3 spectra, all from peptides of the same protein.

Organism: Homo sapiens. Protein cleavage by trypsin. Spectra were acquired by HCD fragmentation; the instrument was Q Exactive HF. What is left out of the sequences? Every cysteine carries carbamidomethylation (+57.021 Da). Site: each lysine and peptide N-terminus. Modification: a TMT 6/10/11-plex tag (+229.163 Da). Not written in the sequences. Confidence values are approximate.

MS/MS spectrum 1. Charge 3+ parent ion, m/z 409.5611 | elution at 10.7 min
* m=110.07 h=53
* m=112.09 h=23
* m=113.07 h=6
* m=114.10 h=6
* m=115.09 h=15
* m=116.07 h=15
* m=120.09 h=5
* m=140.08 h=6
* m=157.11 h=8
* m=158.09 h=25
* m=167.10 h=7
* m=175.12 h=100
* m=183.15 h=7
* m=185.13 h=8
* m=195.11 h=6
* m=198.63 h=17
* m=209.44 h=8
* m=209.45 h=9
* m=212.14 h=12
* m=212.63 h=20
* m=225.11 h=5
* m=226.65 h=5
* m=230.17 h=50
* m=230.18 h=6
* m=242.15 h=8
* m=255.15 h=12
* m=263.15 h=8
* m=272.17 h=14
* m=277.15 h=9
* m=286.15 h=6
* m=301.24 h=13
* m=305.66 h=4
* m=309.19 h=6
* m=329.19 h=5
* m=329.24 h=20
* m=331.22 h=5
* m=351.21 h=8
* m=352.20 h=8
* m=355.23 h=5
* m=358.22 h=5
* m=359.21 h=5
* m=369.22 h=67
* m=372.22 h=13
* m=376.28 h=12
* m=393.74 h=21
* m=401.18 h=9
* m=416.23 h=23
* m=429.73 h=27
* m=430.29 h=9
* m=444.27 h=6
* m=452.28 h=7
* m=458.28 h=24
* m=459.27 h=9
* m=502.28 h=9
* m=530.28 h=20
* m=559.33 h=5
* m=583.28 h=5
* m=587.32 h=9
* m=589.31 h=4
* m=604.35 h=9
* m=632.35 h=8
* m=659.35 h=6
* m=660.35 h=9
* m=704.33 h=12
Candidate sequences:
1. VEERDPPR	99%
Peaks accounted for: 175.12 is y1 +R | 272.17 is y2 +P | 369.22 is y3 +P | 329.24 is b1 +V | 458.28 is b2 +E | 587.32 is b3 +E | 372.22 is b4^2+ +R | 429.73 is b5^2+ +D | 157.11 is y1-18 | 158.09 is y1-17 | 255.15 is y2-17 | 351.21 is y3-18 | 352.20 is y3-17 | 301.24 is a1 | 430.29 is a2 | 559.33 is a3 | 401.18 is ERD internal | 112.09 is R-17 immonium | 230.17 is intact tag

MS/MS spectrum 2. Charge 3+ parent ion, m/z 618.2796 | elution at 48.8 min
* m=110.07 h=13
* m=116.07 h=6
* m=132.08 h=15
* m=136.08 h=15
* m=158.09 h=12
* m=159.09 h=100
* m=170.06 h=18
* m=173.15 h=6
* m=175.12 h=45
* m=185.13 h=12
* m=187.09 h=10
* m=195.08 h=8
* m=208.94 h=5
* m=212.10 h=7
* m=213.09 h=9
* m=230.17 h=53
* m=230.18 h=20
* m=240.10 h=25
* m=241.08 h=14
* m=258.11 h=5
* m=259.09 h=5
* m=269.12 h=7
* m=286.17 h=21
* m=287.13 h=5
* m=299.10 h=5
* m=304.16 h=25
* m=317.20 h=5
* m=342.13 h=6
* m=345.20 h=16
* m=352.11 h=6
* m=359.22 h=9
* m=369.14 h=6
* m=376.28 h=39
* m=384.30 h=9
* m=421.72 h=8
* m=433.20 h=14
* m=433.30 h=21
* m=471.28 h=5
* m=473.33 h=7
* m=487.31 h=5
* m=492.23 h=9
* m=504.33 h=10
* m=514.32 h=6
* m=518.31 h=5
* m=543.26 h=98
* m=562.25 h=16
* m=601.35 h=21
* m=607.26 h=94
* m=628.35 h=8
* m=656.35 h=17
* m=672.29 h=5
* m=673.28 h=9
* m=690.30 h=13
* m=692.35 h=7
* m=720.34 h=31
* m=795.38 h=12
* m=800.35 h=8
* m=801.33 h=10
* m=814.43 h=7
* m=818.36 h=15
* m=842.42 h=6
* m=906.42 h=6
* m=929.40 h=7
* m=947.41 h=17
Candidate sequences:
1. DM[+15.9949]DLWEQQEEER	99%
Peaks accounted for: 175.12 is y1 +R | 304.16 is y2 +E | 433.20 is y3 +E | 562.25 is y4 +E | 690.30 is y5 +Q | 818.36 is y6 +Q | 947.41 is y7 +E | 345.20 is b1 +D | 492.23 is b2 +M[+15.9949] | 607.26 is b3 +D | 720.34 is b4 +L | 906.42 is b5 +W | 158.09 is y1-17 | 287.13 is y2-17 | 672.29 is y5-18 | 673.28 is y5-17 | 800.35 is y6-18 | 801.33 is y6-17 | 929.40 is y7-18 | 543.26 is b3-64 | 656.35 is b4-64 | 842.42 is b5-64 | 317.20 is a1 | 692.35 is a4 | 240.10 is EQ-18 internal | 241.08 is EE-18 internal | 258.11 is EQ internal | 259.09 is EE internal | 159.09 is W immonium | 230.17 is intact tag

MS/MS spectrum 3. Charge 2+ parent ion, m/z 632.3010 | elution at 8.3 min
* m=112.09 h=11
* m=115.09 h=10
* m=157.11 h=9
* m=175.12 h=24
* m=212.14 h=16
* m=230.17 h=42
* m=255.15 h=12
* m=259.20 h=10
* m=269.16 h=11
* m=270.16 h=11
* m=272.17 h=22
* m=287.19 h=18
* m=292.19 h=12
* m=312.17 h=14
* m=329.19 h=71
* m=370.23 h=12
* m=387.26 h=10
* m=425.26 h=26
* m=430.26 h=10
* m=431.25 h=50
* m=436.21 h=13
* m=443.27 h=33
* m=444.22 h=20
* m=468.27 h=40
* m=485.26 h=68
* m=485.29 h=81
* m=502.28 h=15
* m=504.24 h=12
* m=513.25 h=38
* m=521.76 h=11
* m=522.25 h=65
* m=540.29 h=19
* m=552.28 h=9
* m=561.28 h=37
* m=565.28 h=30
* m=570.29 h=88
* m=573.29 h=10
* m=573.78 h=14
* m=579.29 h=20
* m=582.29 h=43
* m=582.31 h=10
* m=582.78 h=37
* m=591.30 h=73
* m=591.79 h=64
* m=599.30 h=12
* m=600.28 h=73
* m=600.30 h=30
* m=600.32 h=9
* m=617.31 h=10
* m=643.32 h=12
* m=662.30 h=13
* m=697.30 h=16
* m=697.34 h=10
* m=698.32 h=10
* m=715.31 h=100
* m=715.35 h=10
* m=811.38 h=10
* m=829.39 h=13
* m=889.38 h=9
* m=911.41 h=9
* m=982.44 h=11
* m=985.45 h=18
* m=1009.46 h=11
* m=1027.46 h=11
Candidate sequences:
1. GM[+15.9949]DDDRGPR	99%
Peaks accounted for: 175.12 is y1 +R | 272.17 is y2 +P | 329.19 is y3 +G | 485.29 is y4 +R | 600.32 is y5 +D | 715.35 is y6 +D | 287.19 is b1 +G | 157.11 is y1-18 | 255.15 is y2-17 | 312.17 is y3-17 | 468.27 is y4-17 | 582.31 is y5-18 | 697.34 is y6-18 | 698.32 is y6-17 | 370.23 is b2-64 | 485.26 is b3-64 | 600.28 is b4-64 | 715.31 is b5-64 | 259.20 is a1 | 600.30 is precursor-64^2+ | 112.09 is R-17 immonium | 230.17 is intact tag

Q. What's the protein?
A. Eukaryotic translation initiation factor 3 subunit A (EIF3A, Q14152).

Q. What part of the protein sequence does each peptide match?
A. DMDLWEQQEEER (721-732), GMDDDRGPR (961-969), VEERDPPR (1321-1328).

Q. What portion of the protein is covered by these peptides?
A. Of 1382 residues, they cover 29 (2%).